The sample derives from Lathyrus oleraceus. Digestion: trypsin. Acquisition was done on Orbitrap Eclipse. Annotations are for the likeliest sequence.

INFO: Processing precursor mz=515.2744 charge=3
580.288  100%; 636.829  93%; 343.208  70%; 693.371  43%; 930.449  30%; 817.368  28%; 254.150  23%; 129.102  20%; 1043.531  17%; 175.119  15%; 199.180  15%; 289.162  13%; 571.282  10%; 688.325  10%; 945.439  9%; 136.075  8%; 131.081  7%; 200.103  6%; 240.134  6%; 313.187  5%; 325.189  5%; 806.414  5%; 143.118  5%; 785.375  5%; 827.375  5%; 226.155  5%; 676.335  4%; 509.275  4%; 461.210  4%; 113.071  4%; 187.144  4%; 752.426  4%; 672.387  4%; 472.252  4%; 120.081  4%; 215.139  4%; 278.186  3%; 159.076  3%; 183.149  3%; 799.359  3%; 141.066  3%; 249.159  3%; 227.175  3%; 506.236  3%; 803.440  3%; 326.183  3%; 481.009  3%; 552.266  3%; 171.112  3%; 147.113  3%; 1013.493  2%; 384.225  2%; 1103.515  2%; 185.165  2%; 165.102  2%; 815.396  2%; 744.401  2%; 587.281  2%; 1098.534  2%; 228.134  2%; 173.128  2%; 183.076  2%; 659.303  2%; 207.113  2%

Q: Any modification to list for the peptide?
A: No.

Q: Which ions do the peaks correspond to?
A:
- a2, 131.081
- b2-H2O, 141.066
- b2, 159.076
- y1, 175.119
- internal TL-CO, 187.144
- internal LI-CO, 199.180
- internal TL, 215.139
- internal LI, 227.175
- b3-H2O, 254.150
- y3-NH3, 326.183
- y3, 343.208
- y8++, 472.252
- prec-H2O+++, 509.275
- y10-H2O++, 571.282
- y10++, 580.288
- y5, 587.281
- y11++, 636.829
- y12++, 693.371
- y9-NH3, 1013.493

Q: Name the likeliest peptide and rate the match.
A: GTLIESSLREDPAR
Certainty: near certain

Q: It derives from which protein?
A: PsbP domain-containing protein 7 (KIW84_064069, A0A9D4WB77, Pisum sativum), residues 207 to 220.

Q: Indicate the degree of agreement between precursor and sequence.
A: Using the theoretical m/z of 515.2740, one obtains an error of +0.8 ppm.

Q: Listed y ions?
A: y1, y3, y5, y8, y10, y11 and y12.

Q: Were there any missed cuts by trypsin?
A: 1; cleavage was missed after R9.